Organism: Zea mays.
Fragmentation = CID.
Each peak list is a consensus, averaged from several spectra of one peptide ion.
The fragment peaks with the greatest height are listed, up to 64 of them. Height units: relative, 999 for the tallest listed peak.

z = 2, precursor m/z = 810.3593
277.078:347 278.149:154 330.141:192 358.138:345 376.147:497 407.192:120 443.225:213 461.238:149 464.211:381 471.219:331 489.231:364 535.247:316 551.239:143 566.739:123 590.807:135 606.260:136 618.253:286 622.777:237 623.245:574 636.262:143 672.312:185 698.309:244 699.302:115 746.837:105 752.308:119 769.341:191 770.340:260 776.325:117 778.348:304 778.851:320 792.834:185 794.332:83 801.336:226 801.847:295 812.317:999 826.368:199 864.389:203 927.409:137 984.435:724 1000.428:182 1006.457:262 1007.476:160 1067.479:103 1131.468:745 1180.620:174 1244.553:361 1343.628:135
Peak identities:
  1131.468 y10
  984.435 y9
  376.147 b3
  464.211 y4
  489.231 b4
  1244.553 y11
  277.078 b2
  358.138 b3-H2O
  471.219 b4-H2O
  778.851 prec-CH4SO 2+ 13C
  535.247 y5
  778.348 prec-CH4SO 2+
  801.847 prec-NH3 2+
  618.253 b5-H2O
  698.309 y6
  622.777 y11 2+
  801.336 prec-H2O 2+
  826.368 y7
  672.312 y12 2+
  278.149 y2
  461.238 a4
  636.262 b5
  927.409 y8
  1343.628 y12
  407.192 y3
  776.325 b7-H2O
  699.302 y6 13C
  1067.479 y10-CH4SO
  794.332 b7
Top candidate: EM(ox)VIM(ox)GTQYAGEMK
Match probability: 0.99
PTMs: oxidation on M2 and oxidation on M5
Formula: C67H110N16O24S3
Matched intensity: 65%
Cleavages seen: 11 of 13
Source protein: Phosphoenolpyruvate carboxykinase (ATP) (Q9SLZ0)
Taxon: Zea mays
Residues whose order the peaks leave open: E1-M2, M13-K14